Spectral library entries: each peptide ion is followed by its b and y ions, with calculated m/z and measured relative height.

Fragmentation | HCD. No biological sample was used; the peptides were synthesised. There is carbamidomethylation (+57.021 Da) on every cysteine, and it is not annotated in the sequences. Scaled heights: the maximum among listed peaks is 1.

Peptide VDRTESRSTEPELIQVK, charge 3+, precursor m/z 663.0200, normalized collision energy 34
147.113/0.31 "y1",215.103/0.01 "b2",244.166/0.01 "y4++",246.181/0.23 "y2",371.204/0.04 "b3",374.240/0.07 "y3",
413.755/0.03 "y7++",422.717/0.04 "b7++",466.233/0.01 "b8++",472.251/0.01 "b4",487.324/0.03 "y4",516.757/0.02 "b9++",
581.278/0.30 "b10++",600.408/0.03 "y5",601.294/0.09 "b5",629.805/0.05 "b11++",688.326/0.01 "b6",693.883/0.05 "y12++",
694.326/1.00 "b12++",750.868/0.96 "b13++",758.404/0.01 "y13++",807.410/0.55 "b14++",808.928/0.02 "y14++",826.503/0.06 "y7",
844.427/0.01 "b7",871.439/0.60 "b15++",920.974/0.05 "b16++",955.546/0.01 "y8",1161.549/0.01 "b10",1500.729/0.01 "b13"

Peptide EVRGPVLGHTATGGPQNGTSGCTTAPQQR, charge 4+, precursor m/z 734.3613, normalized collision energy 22
175.119/0.04 "y1",264.648/0.25 "y4++",300.167/0.05 "y5++",303.178/0.04 "y2",350.690/0.02 "y6++",401.214/0.03 "y7++",
431.236/0.02 "y3",473.267/0.02 "b9++",477.256/0.01 "b15+++",481.230/0.06 "y8++",509.740/0.04 "y9++",519.943/0.04 "b16+++",
523.791/0.04 "b10++",528.289/1.00 "y4",553.256/0.07 "y10++",557.957/0.08 "b17+++",559.309/0.05 "b11++",576.964/0.22 "b18+++",
599.326/0.36 "y5",603.780/0.03 "y11++",609.833/0.07 "b12++",610.647/0.17 "b19+++",632.291/0.03 "y12++",638.344/0.06 "b13++",
639.657/0.01 "b20+++",658.664/0.07 "b21+++",666.855/0.18 "b14++",689.312/0.04 "y13++",700.374/0.28 "y6",712.008/0.05 "b22+++",
745.691/0.02 "b23+++",751.446/0.01 "b7",779.410/0.31 "b16++",801.421/0.24 "y7",803.052/0.03 "b25+++",808.468/0.01 "b8",
836.432/0.15 "b17++",864.942/0.12 "b18++",915.466/0.22 "b19++",920.775/0.01 "b28+++",958.982/0.12 "b20++",961.452/0.09 "y8",
987.493/0.09 "b21++",1018.473/0.18 "y9",1067.508/0.07 "b22++",1105.505/0.18 "y10",1118.032/0.04 "b23++",1168.556/0.03 "b24++",
1204.075/0.13 "b25++",1206.553/0.02 "y11",1263.575/0.03 "y12",1377.618/0.01 "y13"

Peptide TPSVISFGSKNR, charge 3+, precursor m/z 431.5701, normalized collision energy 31
175.119/0.17 "y1",199.108/0.29 "b2",209.132/0.02 "y3++",252.648/0.06 "y4++",281.159/0.13 "y5++",286.140/0.04 "b3",
289.162/0.10 "y2",354.693/0.23 "y6++",385.208/0.03 "b4",417.257/0.10 "y3",454.751/0.85 "y8++",498.292/0.02 "b5",
502.774/0.02 "b10++",504.285/0.53 "y9++",504.289/0.53 "y4",547.801/1.00 "y10++",561.310/0.62 "y5",585.324/0.02 "b6",
596.328/0.19 "y11++",708.379/0.29 "y6",795.411/0.74 "y7",908.495/0.29 "y8",1007.563/0.02 "y9",1094.595/0.03 "y10"

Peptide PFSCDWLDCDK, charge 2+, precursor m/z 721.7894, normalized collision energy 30
147.113/0.09 "y1",245.128/0.44 "b2",262.140/0.10 "y2",332.160/0.17 "b3",422.170/0.47 "y3",492.191/0.05 "b4",
537.197/0.50 "y4",556.213/0.01 "y8++",607.218/0.18 "b5",650.281/0.34 "y5",673.263/0.03 "y10++",793.297/0.06 "b6",
836.361/0.40 "y6",906.381/0.05 "b7",951.388/0.23 "y7",1021.408/0.06 "b8",1111.418/0.26 "y8",1181.439/0.01 "b9",
1198.450/1.00 "y9",1296.466/0.01 "b10",1345.519/0.39 "y10"

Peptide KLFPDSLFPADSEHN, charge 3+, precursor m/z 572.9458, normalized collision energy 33
133.061/0.20 "y1",242.186/0.04 "b2",270.120/0.30 "y2",301.114/0.01 "y5++",385.159/1.00 "y7++",389.255/0.10 "b3",
399.162/0.04 "y3",458.693/0.10 "y8++",486.194/0.12 "y4",523.289/0.01 "b9++",601.221/0.24 "y5",601.334/0.03 "b5",
672.258/0.33 "y6",688.366/0.31 "b6",769.311/0.85 "y7",801.451/0.72 "b7",916.380/0.04 "y8",948.519/0.18 "b8"

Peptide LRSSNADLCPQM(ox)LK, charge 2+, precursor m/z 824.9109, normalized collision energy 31
147.113/0.16 "y1",260.197/0.20 "y2",270.192/0.06 "b2",407.232/0.09 "y3",621.798/0.07 "b11++",632.344/0.31 "y5",
744.363/0.56 "b7",792.374/0.08 "y6",857.448/0.20 "b8",905.458/0.16 "y7",1017.478/1.00 "b9",1242.590/0.24 "b11"

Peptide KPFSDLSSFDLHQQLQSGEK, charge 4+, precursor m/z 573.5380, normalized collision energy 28
147.113/0.09 "y1",226.155/0.06 "b2",288.145/0.03 "b5++",333.177/0.04 "y3",344.687/0.03 "b6++",373.223/0.02 "b3",
388.203/0.10 "b7++",420.209/0.14 "y4",460.255/0.02 "b4",477.241/0.08 "y12+++",506.251/0.07 "y13+++",527.767/0.17 "y9++",
548.267/0.11 "y5",575.282/1.00 "b5",584.309/0.28 "y10++",641.823/0.52 "y11++",661.352/0.09 "y6",688.366/0.68 "b6",
715.357/0.74 "y12++",751.867/0.03 "b13++",758.873/0.96 "y13++",775.398/0.19 "b7",802.389/0.60 "y14++",815.897/0.05 "b14++",
862.430/0.09 "b8",917.469/0.10 "y8",1054.528/0.03 "y9"

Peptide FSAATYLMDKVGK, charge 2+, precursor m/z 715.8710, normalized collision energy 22
147.113/0.23 "y1",204.134/0.50 "y2",235.108/0.22 "b2",303.203/0.22 "y3",306.145/0.29 "b3",377.182/0.42 "b4",
431.298/0.51 "y4",478.230/0.19 "b5",527.784/0.14 "y9++",546.325/0.26 "y5",563.302/0.38 "y10++",598.821/1.00 "y11++",
641.293/0.23 "b6",642.337/0.64 "y12++",677.365/0.67 "y6",754.377/0.16 "b7",790.449/0.84 "y7",953.512/0.93 "y8",
1000.444/0.41 "b9",1054.560/1.00 "y9",1125.597/0.41 "y10",1128.539/0.25 "b10",1196.634/0.30 "y11",1227.608/0.41 "b11",
1283.666/0.05 "y12",1284.629/0.18 "b12"